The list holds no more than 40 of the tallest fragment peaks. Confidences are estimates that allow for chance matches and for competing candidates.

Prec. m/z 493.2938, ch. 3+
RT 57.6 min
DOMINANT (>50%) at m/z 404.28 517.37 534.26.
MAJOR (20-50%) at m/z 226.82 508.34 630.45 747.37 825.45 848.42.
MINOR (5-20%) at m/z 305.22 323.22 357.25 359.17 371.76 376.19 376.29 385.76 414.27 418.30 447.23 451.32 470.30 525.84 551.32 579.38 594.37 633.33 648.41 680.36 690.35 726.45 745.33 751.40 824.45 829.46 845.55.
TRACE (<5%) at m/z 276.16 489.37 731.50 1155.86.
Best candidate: (tmtpro)-VILTGGVSANSR (prob. 0.99)
Mods: a TMTpro tag on the N-terminus
Elemental formula: C57[13C]7H113N17[15N]2O20
Error: +0.7 ppm
Explained intensity: 62%
Backbone bonds with an ion: 9 of 11
From protein: tRNA N6-adenosine threonylcarbamoyltransferase (tsaD, Q6MQ48)
Precursor neutral mass: 1476.860 Da
Order taken from the database: N10-R12
Explained peaks:
376.19 y3 +NSR
447.23 y4 +A
534.26 y5 +S
633.33 y6 +V
690.35 y7 +G
747.37 y8 +G
848.42 y9 +T
404.28 b1 +(tmtpro)-V
517.37 b2 +I
630.45 b3 +L
731.50 b4 +T
845.55 b6 +GG
359.17 y3-NH3
376.29 a1
489.37 a2
305.22 whole tag

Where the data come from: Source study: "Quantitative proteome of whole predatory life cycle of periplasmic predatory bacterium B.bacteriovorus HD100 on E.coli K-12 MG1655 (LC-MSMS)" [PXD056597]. Derived from Bdellovibrio bacteriovorus HD100. Recorded for this sample: strain: HD100 and K-12 MG1655; material: cell pellet; genotype: wild type; medium: Ca/HEPES buffer. Peptides were generated by digestion with trypsin. Instrument of acquisition: Orbitrap Fusion Lumos.